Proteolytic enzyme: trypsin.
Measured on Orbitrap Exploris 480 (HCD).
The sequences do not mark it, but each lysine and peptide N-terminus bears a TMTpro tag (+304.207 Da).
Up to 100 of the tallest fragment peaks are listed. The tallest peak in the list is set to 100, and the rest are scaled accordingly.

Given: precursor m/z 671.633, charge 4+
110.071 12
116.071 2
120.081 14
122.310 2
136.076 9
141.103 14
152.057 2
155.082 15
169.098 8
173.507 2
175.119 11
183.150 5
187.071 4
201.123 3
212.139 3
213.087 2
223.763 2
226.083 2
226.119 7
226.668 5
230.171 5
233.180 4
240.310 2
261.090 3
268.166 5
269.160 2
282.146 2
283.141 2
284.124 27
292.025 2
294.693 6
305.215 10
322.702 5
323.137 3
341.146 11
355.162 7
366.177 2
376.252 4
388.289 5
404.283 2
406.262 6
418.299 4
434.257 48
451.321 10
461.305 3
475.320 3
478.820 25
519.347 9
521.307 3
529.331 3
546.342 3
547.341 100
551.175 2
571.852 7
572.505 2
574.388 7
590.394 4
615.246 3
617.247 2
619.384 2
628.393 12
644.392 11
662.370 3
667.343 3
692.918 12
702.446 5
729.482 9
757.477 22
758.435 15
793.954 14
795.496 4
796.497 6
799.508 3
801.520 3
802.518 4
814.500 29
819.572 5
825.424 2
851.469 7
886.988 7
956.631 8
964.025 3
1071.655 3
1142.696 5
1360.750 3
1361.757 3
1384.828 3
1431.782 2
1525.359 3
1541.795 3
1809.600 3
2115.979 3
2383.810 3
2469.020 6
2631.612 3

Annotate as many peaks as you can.
110.071 [H immonium] | 141.103 [internal PA-CO] | 155.082 [internal GP] | 169.098 [internal PA] | 175.119 [y1] | 187.071 [internal AD] | 226.119 [internal GPA] | 261.090 [internal ME] | 268.166 [internal PLG] | 284.124 [internal PAD] | 305.215 [tag ion] | 341.146 [internal GPAD] | 355.162 [internal PADA] | 366.177 [internal DHL] | 406.262 [a1] | 434.257 [b1] | 478.820 [y5++] | 519.347 [a2] | 529.331 [b2-H2O] | 547.341 [b2] | 571.852 [y7++] | 590.394 [y2-NH3] | 615.246 [internal PADAME] | 619.384 [y8-H2O++] | 628.393 [y8++] | 644.392 [b3] | 692.918 [y9++] | 729.482 [a4] | 757.477 [b4] | 758.435 [y10++] | 793.954 [y11++] | 814.500 [b5] | 819.572 [y4] | 851.469 [y12++] | 886.988 [y13++] | 956.631 [y5] | 964.025 [y15++] | 1071.655 [y6] | 1142.696 [y7] | 1384.828 [y9]

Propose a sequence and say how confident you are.
ELPLGPADAMELADHLVKR, probability 0.99

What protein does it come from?
Integrator complex subunit 1 (INTS1, Q8N201), residues 664 to 682.

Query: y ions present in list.
y1, y4, y5, y6, y7, y8, y9, y10, y11, y12, y13 and y15.